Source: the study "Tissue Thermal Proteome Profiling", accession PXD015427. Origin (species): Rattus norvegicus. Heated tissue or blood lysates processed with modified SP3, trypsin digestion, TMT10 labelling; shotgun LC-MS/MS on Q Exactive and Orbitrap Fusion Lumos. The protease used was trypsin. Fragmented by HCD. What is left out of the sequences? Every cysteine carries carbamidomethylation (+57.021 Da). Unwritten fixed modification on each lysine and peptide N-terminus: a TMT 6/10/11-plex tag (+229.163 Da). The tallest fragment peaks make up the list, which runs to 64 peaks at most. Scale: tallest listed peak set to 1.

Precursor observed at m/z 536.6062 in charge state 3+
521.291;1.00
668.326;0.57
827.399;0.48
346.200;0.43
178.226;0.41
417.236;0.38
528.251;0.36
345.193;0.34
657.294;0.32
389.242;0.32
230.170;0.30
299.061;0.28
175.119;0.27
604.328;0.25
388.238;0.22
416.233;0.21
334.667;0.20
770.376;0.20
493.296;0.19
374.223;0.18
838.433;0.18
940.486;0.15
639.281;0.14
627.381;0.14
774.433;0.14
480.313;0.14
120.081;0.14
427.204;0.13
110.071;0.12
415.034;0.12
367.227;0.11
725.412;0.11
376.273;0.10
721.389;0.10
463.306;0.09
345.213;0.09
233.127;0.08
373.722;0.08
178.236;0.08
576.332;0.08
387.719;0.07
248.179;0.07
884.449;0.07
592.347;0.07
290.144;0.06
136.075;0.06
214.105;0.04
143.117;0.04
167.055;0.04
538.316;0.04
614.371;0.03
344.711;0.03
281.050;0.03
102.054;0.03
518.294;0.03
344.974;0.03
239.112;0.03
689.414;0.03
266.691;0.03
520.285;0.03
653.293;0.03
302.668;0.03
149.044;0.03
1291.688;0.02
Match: GSFM(ox)LGLETHDR, high
Mods: oxidation on M4; Chemical formula: C66[13C]4H111N18[15N]O22S; Calculated mass: 1606.7976 Da; Mass error: -0.5 ppm; Bonds covered: 10 of 11; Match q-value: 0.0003; Precursor neutral mass: 1606.797 Da; Order taken from the database: G1-S2
Marked peaks: b3 at 521.291 | b4 at 668.326 | y7 at 827.399 | y4 at 528.251 | y5 at 657.294 | cleaved tag at 230.170 | y1 at 175.119 | b4-64 at 604.328 | y6 at 770.376 | a3 at 493.296 | b2 at 374.223 | b6 at 838.433 | y8 at 940.486 | y5-18 at 639.281 | b6-64 at 774.433 | immonium F at 120.081 | y3 at 427.204 | immonium H at 110.071 | y2 at 290.144 | y3^2 at 214.105 | immonium E at 102.054 | int. TH at 239.112